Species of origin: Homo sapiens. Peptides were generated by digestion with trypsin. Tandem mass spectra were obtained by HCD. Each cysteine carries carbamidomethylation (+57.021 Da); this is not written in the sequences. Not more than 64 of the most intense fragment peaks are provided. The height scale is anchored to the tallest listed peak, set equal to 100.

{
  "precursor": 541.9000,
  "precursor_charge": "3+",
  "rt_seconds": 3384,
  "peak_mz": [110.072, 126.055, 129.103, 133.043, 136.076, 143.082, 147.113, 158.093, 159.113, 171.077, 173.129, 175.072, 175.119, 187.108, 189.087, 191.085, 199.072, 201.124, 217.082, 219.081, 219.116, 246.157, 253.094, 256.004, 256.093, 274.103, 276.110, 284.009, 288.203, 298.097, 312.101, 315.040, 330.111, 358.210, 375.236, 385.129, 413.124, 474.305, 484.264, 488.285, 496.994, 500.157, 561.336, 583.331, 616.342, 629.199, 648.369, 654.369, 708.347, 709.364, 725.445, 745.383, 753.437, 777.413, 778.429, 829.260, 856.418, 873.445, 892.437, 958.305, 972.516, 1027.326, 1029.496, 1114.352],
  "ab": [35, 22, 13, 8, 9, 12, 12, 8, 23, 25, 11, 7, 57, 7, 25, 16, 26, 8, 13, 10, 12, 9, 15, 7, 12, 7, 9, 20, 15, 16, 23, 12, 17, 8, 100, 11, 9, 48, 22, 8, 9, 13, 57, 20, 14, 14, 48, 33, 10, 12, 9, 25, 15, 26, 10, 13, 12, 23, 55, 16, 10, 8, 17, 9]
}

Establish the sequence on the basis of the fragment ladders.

The precursor at m/z 541.9000 with charge 3+ has a neutral mass of 1622.678 Da.

Here is the y series, read from the C-terminus and starting from water plus a proton (19.018):
y1 175.119: +156.101 = R
y2 288.203: +113.084 = L/I
y3 375.236: +87.033 = S
y4 474.305: +99.069 = V
y5 561.336: +87.031 = S
y6 648.369: +87.033 = S
y7 777.413: +129.044 = E
y8 892.437: +115.024 = D
y9 1029.496: +137.059 = H
From the last y ion up to MH+: 594.19 = a gap of unknown composition

Result: [594.19]HDESSVSLR, incomplete where a mass is shown. Leu and Ile weigh the same, so both are written L.

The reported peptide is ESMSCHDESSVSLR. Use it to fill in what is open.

ESMSC[Carbamidomethyl] accounts for the 594.19 gap (calc. 594.178).
The whole peptide comes to 1622.666 Da, against 1622.678 measured.

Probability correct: 0.90
Peak assignments:
110.072,Imm-H
133.043,Imm-C(cam)
158.093,y1-NH3
159.113,internal SV-CO
173.129,internal SL-CO
175.072,internal SS
175.119,y1
187.108,internal SV
189.087,a2
191.085,internal SM-CO
199.072,b2-H2O
201.124,internal SL
217.082,b2
219.081,internal SM
253.094,internal HD
288.203,y2
298.097,internal CH
330.111,b3-H2O
358.210,y3-NH3
375.236,y3
385.129,internal SCH
413.124,internal CHD
474.305,y4
500.157,internal SCHD
561.336,y5
648.369,y6
777.413,y7
829.260,b7-H2O
892.437,y8
958.305,b8-H2O
1029.496,y9